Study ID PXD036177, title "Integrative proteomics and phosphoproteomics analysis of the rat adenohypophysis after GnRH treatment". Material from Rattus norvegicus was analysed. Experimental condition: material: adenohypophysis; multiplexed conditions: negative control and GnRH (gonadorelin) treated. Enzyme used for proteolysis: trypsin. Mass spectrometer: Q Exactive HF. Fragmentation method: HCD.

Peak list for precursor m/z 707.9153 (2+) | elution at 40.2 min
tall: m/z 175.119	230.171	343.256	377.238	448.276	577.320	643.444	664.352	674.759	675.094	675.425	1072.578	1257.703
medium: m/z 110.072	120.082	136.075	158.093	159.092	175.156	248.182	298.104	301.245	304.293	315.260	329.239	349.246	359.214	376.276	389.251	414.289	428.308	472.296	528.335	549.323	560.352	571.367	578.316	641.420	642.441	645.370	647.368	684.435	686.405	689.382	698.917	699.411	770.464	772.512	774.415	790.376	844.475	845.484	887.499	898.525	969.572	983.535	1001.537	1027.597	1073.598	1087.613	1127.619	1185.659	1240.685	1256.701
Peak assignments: {"y1": 175.119, "y6": 645.370, "y7": 774.415, "y8": 887.499, "y9": 1001.537, "y10": 1072.578, "b1": 343.256, "b2": 414.289, "b3": 528.335, "b4": 641.420, "b5": 770.464, "b6": 898.525, "b7": 969.572, "b9": 1127.619, "y1-17": 158.093, "y9-18": 983.535, "a1": 315.260, "parent-18^2+": 698.917, "parent-17^2+": 699.411, "tag ion": 230.171}
Peptide call: [+229.1629]-LANIEQATGIR [high]
Modifications: a TMT 6/10/11-plex tag on the N-terminus | Explained intensity: 32% | Protein: Methionine synthase (Mtr, Q9Z2Q4) | Taxon: Rattus norvegicus | Measured neutral mass: 1413.816 Da